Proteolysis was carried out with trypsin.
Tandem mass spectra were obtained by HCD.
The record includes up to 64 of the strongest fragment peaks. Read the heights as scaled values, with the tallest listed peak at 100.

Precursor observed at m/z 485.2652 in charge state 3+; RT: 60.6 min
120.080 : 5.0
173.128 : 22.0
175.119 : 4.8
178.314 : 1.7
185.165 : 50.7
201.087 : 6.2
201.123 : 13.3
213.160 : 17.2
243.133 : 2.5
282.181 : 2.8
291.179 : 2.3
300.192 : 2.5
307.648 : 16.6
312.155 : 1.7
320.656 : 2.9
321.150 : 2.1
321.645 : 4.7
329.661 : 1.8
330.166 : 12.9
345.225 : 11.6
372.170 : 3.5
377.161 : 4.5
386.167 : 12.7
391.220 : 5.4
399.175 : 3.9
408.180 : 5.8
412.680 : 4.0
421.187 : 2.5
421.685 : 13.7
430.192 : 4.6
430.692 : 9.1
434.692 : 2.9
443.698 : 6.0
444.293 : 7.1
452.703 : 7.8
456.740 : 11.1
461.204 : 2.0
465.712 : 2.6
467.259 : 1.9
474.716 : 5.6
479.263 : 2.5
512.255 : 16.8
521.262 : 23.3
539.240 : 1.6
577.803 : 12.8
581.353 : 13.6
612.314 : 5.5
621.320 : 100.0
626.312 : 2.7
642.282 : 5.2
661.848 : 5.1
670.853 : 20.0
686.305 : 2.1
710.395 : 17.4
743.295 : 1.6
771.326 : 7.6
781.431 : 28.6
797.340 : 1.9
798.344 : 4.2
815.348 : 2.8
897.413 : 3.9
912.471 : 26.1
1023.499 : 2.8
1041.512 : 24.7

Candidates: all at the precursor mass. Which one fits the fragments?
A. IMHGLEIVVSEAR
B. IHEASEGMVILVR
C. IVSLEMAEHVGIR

C.

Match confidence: secure
Annotated peaks:
ion	m/z
y1	175.119
y3	345.225
y4	444.293
y5	581.353
y5++	291.179
y6	710.395
y7	781.431
y7++	391.220
y8	912.471
y8++	456.740
y9	1041.512
y9++	521.262
y10++	577.803
y11++	621.320
y12++	670.853
b2	213.160
b3	300.192
y9-H2O	1023.499
y9-H2O++	512.255
y11-H2O++	612.314
y12-H2O++	661.848
b3-H2O	282.181
a2	185.165
precursor-H2O+++	479.263
int(SL-CO)	173.128
int(AE)	201.087
int(SL)	201.123
int(LE)	243.133
int(SLE-H2O)	312.155
int(SLE)	330.166
int(SLEM)	461.204